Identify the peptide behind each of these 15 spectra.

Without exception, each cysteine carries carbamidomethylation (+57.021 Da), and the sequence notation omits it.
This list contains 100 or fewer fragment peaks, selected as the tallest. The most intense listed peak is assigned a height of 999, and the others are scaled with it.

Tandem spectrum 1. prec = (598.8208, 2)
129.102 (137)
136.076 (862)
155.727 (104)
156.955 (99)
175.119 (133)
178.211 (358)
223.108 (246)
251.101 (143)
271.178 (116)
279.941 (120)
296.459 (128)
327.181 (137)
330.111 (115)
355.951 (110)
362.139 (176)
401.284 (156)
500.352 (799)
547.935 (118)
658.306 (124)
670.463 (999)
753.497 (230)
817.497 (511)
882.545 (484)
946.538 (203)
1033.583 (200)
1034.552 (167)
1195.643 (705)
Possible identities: {"YSEM[Oxidation]AVVLLR": 0.99}
Chemical formula: C53H89N13O16S
Monoisotopic mass: 1195.6271 Da
Bond coverage: 7 of 9
Organism: Trichoplusia ni
Peak assignments:
136.076 imm. Y
175.119 y1
223.108 a2
251.101 b2
271.178 y2-NH3
362.139 b3-H2O
401.284 y3
500.352 y4
670.463 y6
753.497 y7-CH4SO
817.497 y7
882.545 y8-CH4SO
946.538 y8
1033.583 y9

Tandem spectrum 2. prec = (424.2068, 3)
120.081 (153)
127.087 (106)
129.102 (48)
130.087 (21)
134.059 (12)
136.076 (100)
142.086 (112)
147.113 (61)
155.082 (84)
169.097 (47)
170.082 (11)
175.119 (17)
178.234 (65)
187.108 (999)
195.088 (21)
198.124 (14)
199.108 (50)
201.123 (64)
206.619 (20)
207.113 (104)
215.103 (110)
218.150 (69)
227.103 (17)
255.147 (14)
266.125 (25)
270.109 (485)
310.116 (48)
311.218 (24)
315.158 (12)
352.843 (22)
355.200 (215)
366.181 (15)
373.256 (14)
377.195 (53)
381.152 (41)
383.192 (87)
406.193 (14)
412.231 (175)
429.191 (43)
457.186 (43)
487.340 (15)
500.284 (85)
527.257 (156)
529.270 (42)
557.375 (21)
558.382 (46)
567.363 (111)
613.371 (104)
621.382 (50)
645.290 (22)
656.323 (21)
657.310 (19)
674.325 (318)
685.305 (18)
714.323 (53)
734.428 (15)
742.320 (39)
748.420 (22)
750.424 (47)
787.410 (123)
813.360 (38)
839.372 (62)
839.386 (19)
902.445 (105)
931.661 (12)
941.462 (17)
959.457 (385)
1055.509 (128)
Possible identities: {"DVPGDIFDGHAK": 0.99}
Chemical formula: C56H83N15O19
Monoisotopic mass: 1269.5990 Da
Bond coverage: 9 of 11
Organism: Trichoplusia ni
Peak assignments:
120.081 imm. F
127.087 internal PG-CO
129.102 y1-H2O
130.087 y1-NH3
147.113 y1
155.082 internal PG
187.108 a2
195.088 internal GH
201.123 y2-NH3
206.619 y4 2+
215.103 b2
218.150 y2
266.125 internal GHA
270.109 internal PGD
310.116 internal DGH
352.843 y10 3+
381.152 internal DGHA
383.192 internal PGDI
412.231 y4
457.186 internal FDGH
527.257 y5
645.290 internal PGDIFD
674.325 y6
787.410 y7
902.445 y8
959.457 y9

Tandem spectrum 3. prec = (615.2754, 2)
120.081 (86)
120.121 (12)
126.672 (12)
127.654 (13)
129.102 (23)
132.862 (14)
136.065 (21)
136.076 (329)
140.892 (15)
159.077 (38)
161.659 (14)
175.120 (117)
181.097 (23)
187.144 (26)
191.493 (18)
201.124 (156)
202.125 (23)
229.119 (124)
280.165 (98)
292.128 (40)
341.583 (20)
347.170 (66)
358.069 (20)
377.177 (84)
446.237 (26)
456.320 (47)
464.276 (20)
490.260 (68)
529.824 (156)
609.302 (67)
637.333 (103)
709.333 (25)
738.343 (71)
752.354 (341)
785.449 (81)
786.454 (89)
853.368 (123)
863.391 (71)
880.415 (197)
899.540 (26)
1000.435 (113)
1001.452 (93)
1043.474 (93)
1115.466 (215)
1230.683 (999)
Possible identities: {"DAYQDFLSDR": 0.99}
Chemical formula: C53H76N14O20
Monoisotopic mass: 1228.5360 Da
Bond coverage: 7 of 9
Organism: Trichoplusia ni
Peak assignments:
120.081 imm. F
136.076 imm. Y
159.077 a2
175.120 y1
377.177 y3
490.260 y4
637.333 y5
752.354 y6
853.368 b7
863.391 y7-NH3
880.415 y7
1043.474 y8

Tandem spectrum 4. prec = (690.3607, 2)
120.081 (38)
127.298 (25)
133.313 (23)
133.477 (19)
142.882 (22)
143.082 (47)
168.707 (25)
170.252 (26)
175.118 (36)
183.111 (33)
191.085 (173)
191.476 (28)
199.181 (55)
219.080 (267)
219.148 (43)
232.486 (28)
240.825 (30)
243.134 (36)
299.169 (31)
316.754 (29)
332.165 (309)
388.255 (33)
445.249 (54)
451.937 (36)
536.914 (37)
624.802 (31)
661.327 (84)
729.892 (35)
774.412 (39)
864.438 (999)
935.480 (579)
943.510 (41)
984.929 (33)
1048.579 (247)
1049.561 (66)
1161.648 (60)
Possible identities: {"SMLIAPFYQGPR": 0.90}
Chemical formula: C64H98N16O16S
Monoisotopic mass: 1378.7067 Da
Bond coverage: 5 of 11
Organism: Trichoplusia ni
Peak assignments:
120.081 imm. F
175.118 y1
191.085 a2
219.080 b2
332.165 b3
445.249 b4
864.438 y7
935.480 y8
1161.648 y10

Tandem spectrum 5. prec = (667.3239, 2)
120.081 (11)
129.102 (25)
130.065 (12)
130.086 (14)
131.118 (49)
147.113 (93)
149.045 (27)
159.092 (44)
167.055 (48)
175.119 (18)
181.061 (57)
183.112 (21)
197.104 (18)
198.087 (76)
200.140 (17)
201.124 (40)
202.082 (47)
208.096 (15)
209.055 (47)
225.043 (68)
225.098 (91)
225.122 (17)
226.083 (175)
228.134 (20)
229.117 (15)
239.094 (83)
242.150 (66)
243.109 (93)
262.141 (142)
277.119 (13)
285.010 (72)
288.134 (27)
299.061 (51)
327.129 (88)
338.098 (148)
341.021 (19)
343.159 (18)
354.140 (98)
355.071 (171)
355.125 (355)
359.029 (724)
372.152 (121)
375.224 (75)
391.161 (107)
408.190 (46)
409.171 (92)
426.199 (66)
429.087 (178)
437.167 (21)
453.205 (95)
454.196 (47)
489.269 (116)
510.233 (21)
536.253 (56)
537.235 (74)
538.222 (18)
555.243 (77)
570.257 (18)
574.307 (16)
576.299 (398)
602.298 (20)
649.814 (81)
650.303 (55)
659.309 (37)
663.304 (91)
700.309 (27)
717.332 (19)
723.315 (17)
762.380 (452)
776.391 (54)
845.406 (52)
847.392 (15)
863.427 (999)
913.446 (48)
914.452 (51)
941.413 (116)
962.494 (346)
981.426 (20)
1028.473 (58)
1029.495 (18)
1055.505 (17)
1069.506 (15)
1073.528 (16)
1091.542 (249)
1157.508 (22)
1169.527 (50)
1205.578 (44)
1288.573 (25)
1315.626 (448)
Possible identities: {"QNEVTWSNLDK": 0.99}
Chemical formula: C57H88N16O21
Monoisotopic mass: 1332.6310 Da
Bond coverage: 10 of 10
Organism: Trichoplusia ni
Peak assignments:
129.102 y1-H2O
130.086 y1-NH3
147.113 y1
159.092 imm. W
183.112 internal VT-H2O
200.140 internal NL-CO
201.124 internal VT
202.082 internal SN
225.098 b2-H2O
226.083 b2-NH3
228.134 internal NL
229.117 internal EV
243.109 b2
262.141 y2
288.134 internal TW
343.159 internal NEV
354.140 b3-H2O
355.125 b3-NH3
372.152 b3
375.224 y3
453.205 b4-H2O
454.196 b4-NH3
489.269 y4
555.243 b5-NH3
576.299 y5
762.380 y6
863.427 y7
941.413 b8-H2O
962.494 y8
1073.528 y9-H2O
1091.542 y9
1169.527 b10-H2O
1205.578 y10

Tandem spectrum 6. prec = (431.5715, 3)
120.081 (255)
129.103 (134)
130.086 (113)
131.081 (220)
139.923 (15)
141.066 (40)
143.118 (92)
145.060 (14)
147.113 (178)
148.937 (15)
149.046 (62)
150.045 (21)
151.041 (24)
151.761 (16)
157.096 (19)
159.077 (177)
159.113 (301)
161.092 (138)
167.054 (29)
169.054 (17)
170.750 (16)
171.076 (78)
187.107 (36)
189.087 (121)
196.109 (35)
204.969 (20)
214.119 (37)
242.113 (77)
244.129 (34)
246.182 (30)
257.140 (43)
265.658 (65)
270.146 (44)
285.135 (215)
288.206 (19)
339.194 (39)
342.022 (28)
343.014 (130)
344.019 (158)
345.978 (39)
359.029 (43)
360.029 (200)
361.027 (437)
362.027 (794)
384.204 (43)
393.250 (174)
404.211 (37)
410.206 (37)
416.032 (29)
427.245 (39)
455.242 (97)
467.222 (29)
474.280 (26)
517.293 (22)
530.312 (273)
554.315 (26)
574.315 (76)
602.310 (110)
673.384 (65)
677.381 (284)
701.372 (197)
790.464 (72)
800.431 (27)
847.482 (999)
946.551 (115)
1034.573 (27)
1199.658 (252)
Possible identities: {"GTTSVGLFHFVK": 0.99}
Chemical formula: C61H93N15O16
Monoisotopic mass: 1291.6925 Da
Bond coverage: 10 of 11
Organism: Trichoplusia ni
Peak assignments:
120.081 imm. F
129.103 y1-H2O
130.086 y1-NH3
131.081 a2
141.066 b2-H2O
147.113 y1
157.096 internal VG
159.077 b2
159.113 internal SV-CO
161.092 internal TS-CO
171.076 internal TS-H2O
187.107 internal SV
189.087 internal TS
242.113 b3-H2O
244.129 internal SVG
246.182 y2
257.140 internal FH-CO
265.658 y4 2+
285.135 internal FH
339.194 y5 2+
384.204 internal HFV
393.250 y3
455.242 internal GLFH
517.293 y9 2+
530.312 y4
677.381 y5
790.464 y6
847.482 y7
946.551 y8

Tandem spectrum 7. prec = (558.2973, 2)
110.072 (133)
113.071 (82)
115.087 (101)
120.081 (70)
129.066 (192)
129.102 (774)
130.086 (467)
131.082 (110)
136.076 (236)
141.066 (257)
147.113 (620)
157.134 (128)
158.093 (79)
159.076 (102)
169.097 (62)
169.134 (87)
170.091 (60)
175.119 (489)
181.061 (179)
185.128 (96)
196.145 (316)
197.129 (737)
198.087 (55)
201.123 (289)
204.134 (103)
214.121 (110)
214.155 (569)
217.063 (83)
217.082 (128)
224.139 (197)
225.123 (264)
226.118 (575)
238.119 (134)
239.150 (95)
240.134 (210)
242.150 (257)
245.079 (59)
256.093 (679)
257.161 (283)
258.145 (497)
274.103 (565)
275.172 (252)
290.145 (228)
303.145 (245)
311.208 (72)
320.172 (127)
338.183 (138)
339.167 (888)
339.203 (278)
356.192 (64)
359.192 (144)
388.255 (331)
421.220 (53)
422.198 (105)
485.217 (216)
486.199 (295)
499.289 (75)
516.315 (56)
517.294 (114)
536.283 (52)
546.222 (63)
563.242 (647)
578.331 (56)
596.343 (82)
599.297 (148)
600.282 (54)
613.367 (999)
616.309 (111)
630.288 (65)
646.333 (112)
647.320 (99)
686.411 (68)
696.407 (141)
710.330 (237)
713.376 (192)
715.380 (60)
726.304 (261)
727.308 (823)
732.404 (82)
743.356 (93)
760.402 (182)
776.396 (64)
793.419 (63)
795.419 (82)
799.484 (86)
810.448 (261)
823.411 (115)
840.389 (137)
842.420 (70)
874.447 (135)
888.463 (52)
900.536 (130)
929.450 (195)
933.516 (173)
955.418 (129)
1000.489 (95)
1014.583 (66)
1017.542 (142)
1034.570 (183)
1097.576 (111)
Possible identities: {"QLNM[Oxidation]PQIQK": 0.99}
Chemical formula: C47H82N14O15S
Monoisotopic mass: 1114.5805 Da
Bond coverage: 7 of 8
Peak assignments:
129.102 y1-H2O
130.086 y1-NH3
147.113 y1
214.155 a2
224.139 b2-H2O
225.123 b2-NH3
242.150 b2
257.161 y2-H2O
258.145 y2-NH3
275.172 y2
338.183 b3-H2O
339.167 b3-NH3
339.203 internal PQI
356.192 b3
388.255 y3
485.217 b4-H2O
486.199 b4-NH3
499.289 y4-NH3
516.315 y4
536.283 b5-CH4SO
596.343 y5-NH3
600.282 b5
613.367 y5
696.407 y6-CH4SO
710.330 b6-H2O
760.402 y6
810.448 y7-CH4SO
823.411 b7-H2O
874.447 y7

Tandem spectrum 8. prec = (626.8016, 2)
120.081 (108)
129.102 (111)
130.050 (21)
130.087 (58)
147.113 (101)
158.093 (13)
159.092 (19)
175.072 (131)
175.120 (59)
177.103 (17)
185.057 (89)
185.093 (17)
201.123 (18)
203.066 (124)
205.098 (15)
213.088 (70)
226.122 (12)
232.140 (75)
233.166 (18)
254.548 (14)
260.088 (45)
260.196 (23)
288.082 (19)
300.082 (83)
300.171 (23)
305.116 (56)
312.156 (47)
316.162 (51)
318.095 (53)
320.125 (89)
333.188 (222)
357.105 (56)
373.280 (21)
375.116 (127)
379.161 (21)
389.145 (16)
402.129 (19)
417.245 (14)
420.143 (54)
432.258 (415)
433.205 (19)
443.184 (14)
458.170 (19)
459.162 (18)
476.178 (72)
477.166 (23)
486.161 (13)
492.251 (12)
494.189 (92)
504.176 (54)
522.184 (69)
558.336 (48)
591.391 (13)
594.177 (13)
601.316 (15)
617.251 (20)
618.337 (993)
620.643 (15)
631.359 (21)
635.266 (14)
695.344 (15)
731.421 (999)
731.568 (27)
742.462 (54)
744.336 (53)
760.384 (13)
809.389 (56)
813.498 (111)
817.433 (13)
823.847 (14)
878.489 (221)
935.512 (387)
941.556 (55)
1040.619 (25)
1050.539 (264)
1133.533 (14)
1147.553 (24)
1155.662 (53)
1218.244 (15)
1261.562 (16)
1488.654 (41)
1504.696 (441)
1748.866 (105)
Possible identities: {"DSDGFLWVTGR": 0.99}
Chemical formula: C56H81N15O18
Monoisotopic mass: 1251.5884 Da
Bond coverage: 9 of 10
Organism: Trichoplusia ni
Peak assignments:
120.081 imm. F
158.093 y1-NH3
159.092 imm. W
175.072 a2
175.120 y1
177.103 internal GF-CO
185.057 b2-H2O
201.123 internal VT
203.066 b2
205.098 internal GF
232.140 y2
260.088 internal SDG
300.082 b3-H2O
300.171 internal LW
316.162 y3-NH3
318.095 b3
320.125 internal DGF
333.188 y3
357.105 b4-H2O
375.116 b4
432.258 y4
494.189 a5
504.176 b5-H2O
522.184 b5
601.316 y5-NH3
618.337 y5
635.266 b6
731.421 y6
878.489 y7
935.512 y8
1050.539 y9

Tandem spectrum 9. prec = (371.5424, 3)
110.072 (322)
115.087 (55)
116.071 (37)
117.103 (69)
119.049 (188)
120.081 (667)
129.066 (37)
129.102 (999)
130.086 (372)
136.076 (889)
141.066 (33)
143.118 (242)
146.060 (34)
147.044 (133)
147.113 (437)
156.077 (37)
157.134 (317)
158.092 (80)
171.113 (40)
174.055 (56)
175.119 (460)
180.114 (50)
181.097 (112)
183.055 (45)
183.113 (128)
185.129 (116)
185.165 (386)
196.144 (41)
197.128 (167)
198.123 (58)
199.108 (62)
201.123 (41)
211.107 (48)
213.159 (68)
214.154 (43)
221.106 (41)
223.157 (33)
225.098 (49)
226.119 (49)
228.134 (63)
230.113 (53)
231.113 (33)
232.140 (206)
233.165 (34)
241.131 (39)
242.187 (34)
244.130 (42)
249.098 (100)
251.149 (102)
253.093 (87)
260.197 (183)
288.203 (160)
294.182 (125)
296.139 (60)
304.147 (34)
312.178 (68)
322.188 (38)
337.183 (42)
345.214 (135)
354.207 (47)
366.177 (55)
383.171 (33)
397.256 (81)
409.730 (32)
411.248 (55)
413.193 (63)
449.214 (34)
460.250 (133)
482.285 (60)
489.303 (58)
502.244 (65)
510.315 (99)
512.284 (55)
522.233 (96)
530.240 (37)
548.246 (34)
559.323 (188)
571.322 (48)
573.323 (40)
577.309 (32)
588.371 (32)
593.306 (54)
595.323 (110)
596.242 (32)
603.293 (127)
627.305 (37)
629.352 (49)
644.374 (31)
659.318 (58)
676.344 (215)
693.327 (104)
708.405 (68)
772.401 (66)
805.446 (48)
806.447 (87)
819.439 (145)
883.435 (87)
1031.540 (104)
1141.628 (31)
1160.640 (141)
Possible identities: {"LVQLM[Oxidation]DHLK": 0.99}
Chemical formula: C49H85N13O14S
Monoisotopic mass: 1111.6060 Da
Bond coverage: 7 of 8
Peak assignments:
110.072 imm. H
129.102 y1-H2O
130.086 y1-NH3
147.113 y1
185.165 a2
213.159 b2
242.187 y2-H2O
260.197 y2
397.256 y3
512.284 y4
595.323 y5-CH4SO
659.318 y5
708.405 y6-CH4SO
772.401 y6
883.435 y7-NH3

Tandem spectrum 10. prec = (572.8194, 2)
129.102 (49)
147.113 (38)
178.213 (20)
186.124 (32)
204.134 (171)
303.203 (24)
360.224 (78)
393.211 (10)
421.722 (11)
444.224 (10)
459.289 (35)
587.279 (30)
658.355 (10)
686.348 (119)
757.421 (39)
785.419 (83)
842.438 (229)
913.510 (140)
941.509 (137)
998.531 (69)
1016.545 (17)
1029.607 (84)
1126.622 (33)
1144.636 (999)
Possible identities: {"DRESVVVGVGK": 0.99}
Chemical formula: C48H85N15O17
Monoisotopic mass: 1143.6248 Da
Bond coverage: 7 of 10
Organism: Trichoplusia ni
Peak assignments:
129.102 y1-H2O
147.113 y1
186.124 y2-H2O
204.134 y2
303.203 y3
360.224 y4
393.211 b7 2+
421.722 b8 2+
459.289 y5
587.279 b5
658.355 a6
686.348 b6
757.421 a7
785.419 b7
842.438 b8
913.510 a9
941.509 b9
998.531 b10
1029.607 y10
1144.636 parent

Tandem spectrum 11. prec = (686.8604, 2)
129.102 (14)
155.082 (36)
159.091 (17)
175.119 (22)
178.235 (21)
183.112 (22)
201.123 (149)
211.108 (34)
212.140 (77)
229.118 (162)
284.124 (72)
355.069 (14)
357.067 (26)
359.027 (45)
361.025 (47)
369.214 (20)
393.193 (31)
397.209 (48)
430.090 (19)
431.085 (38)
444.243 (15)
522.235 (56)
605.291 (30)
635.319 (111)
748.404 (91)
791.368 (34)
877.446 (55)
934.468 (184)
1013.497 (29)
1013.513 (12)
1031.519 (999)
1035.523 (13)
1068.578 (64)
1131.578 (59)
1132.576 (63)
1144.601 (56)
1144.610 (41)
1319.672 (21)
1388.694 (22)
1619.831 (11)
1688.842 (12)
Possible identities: {"EVLPGEIIEMSR": 0.99}
Chemical formula: C59H101N15O20S
Monoisotopic mass: 1371.7068 Da
Bond coverage: 9 of 11
Peak assignments:
155.082 internal PG
175.119 y1
201.123 a2
211.108 b2-H2O
229.118 b2
284.124 internal PGE
393.193 y3
397.209 internal LPGE
522.235 y4
635.319 y5
748.404 y6
877.446 y7
934.468 y8
1013.513 y9-H2O
1031.519 y9
1144.601 y10

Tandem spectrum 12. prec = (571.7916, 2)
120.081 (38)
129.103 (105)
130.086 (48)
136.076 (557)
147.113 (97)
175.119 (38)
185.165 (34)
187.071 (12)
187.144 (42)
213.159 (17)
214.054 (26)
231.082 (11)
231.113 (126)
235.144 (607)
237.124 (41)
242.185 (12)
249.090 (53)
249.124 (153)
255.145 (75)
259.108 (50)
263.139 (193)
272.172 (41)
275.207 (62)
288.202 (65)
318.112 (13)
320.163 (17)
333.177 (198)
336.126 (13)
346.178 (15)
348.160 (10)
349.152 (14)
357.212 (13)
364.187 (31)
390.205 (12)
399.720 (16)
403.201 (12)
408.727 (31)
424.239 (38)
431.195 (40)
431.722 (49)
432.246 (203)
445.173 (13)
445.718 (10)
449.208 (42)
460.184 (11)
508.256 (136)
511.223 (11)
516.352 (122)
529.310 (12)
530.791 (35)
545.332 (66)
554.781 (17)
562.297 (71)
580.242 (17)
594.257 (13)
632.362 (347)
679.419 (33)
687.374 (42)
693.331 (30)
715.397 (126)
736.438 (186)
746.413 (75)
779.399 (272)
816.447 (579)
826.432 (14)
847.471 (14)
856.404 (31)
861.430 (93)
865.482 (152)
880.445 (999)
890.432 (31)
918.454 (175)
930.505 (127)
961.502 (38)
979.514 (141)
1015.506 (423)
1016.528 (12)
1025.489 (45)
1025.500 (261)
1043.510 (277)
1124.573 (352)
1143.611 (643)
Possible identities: {"VYTM[Oxidation]SIVGEK": 0.99}
Chemical formula: C50H83N11O17S
Monoisotopic mass: 1141.5689 Da
Bond coverage: 8 of 9
Peak assignments:
129.103 y1-H2O
130.086 y1-NH3
136.076 imm. Y
147.113 y1
185.165 internal IV-CO
187.071 internal GE
213.159 internal IV
231.082 internal TM[Oxidation]-H2O
235.144 a2
249.090 internal TM[Oxidation]
263.139 b2
318.112 internal TM[Oxidation]S-H2O
333.177 y3
336.126 internal TM[Oxidation]S
346.178 b3-H2O
348.160 internal M[Oxidation]SI
357.212 internal SIVG
364.187 b3
390.205 y7 2+
431.722 y8-H2O 2+
432.246 y4
449.208 internal TM[Oxidation]SI
511.223 b4
545.332 y5
580.242 b5-H2O
632.362 y6
693.331 b6-H2O
715.397 y7-CH4SO
746.413 b7-CH4SO
779.399 y7
816.447 y8-CH4SO
880.445 y8
979.514 y9-CH4SO
1025.500 y9-H2O
1043.510 y9

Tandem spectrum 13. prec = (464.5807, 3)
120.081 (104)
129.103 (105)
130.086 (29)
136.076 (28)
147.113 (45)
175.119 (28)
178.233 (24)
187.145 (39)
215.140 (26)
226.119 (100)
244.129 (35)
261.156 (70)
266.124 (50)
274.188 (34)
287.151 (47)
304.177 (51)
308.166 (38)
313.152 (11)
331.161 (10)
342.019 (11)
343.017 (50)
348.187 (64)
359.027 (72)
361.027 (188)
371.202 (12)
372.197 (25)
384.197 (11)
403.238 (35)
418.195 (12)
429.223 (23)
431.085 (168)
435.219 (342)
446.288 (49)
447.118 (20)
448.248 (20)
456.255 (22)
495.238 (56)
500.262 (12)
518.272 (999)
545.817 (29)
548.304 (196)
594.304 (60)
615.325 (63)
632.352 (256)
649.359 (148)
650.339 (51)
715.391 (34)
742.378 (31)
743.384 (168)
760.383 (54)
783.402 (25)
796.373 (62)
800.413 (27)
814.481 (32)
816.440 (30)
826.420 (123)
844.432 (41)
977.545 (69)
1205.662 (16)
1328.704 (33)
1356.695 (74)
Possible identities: {"FRVDPQTLSSNK": 0.99}
Chemical formula: C60H98N18O20
Monoisotopic mass: 1390.7205 Da
Bond coverage: 9 of 11
Peak assignments:
120.081 imm. F
129.103 y1-H2O
130.086 y1-NH3
147.113 y1
187.145 internal TL-CO
215.140 internal TL
226.119 internal PQ
244.129 y2-NH3
261.156 y2
287.151 b2-NH3
304.177 b2
308.166 b5 2+
331.161 y3-NH3
348.187 y3
371.202 internal RVD
372.197 b6 2+
418.195 y4-NH3
429.223 y8-NH3 2+
435.219 y4
500.262 b4-H2O
518.272 b4
548.304 y5
615.325 b5
715.391 a6
743.384 b6
760.383 y7-NH3
816.440 a7
826.420 b7-H2O
844.432 b7

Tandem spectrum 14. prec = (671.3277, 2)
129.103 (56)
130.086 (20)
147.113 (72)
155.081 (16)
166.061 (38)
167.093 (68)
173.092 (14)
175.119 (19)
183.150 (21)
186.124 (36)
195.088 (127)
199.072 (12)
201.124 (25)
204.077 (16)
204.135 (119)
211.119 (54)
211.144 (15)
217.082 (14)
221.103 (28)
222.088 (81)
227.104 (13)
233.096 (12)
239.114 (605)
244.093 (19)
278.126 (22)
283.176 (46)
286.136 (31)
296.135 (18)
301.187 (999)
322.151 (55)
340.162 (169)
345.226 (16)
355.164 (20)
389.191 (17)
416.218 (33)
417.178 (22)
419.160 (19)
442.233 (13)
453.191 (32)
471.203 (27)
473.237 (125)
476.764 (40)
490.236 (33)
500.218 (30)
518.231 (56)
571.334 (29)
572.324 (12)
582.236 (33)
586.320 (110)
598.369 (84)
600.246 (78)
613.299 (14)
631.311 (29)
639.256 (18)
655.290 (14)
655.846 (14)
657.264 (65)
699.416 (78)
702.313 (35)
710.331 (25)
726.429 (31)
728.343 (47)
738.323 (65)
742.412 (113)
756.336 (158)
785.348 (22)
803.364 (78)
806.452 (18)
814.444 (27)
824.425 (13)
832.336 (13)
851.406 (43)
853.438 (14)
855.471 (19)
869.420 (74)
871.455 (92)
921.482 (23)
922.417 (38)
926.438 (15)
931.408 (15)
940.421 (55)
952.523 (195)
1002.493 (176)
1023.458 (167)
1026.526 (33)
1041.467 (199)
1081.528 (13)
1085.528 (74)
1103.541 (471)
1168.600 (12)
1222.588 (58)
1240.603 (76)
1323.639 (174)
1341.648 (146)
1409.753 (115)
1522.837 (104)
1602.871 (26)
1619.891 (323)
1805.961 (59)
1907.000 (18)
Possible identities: {"THTMEGVIGDPGK": 0.99}
Chemical formula: C56H92N16O20S
Monoisotopic mass: 1340.6395 Da
Bond coverage: 12 of 12
Peak assignments:
129.103 y1-H2O
130.086 y1-NH3
147.113 y1
155.081 internal PG
186.124 y2-H2O
204.135 y2
211.119 a2
221.103 b2-H2O
233.096 internal TM
239.114 b2
283.176 y3-H2O
301.187 y3
322.151 b3-H2O
340.162 b3
416.218 y4
417.178 internal MEGV
419.160 internal TMEG
453.191 b4-H2O
471.203 b4
473.237 y5
582.236 b5-H2O
586.320 y6
600.246 b5
639.256 b6-H2O
657.264 b6
728.343 a7
738.323 b7-H2O
742.412 y8
756.336 b7
851.406 b8-H2O
853.438 y9-H2O
869.420 b8
871.455 y9
926.438 b9
1002.493 y10
1023.458 b10-H2O
1041.467 b10
1085.528 y11-H2O
1103.541 y11
1222.588 y12-H2O
1240.603 y12
1341.648 parent

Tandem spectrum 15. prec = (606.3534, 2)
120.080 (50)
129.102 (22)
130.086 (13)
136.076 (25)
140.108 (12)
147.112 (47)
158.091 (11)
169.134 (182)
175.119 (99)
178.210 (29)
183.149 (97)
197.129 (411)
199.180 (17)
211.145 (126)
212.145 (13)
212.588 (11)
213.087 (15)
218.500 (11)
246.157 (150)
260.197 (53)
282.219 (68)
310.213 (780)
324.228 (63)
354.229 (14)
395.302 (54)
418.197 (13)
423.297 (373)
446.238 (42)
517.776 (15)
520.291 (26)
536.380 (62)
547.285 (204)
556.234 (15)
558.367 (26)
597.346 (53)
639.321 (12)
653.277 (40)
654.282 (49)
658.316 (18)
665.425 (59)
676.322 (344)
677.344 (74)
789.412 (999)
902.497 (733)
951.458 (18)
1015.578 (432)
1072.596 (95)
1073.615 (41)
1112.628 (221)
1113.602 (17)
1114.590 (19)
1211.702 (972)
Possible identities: {"VPLWKEQRR": 0.95}
Chemical formula: C55H90N18O13
Monoisotopic mass: 1210.6935 Da
Bond coverage: 4 of 8
Organism: Trichoplusia ni
Peak assignments:
158.091 y1-NH3
169.134 a2
175.119 y1
183.149 internal PL-CO
197.129 b2
211.145 internal PL
282.219 a3
310.213 b3
597.346 parent-H2O 2+
902.497 y6
1015.578 y7
1112.628 y8
1211.702 parent

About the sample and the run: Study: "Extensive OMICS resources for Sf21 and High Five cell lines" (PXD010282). Organisms in this study: Spodoptera frugiperda and Trichoplusia ni. Proteins were cut into peptides with trypsin. These are deconvoluted peaks, so an ion of higher charge, the precursor included, can appear at its 1+ m/z.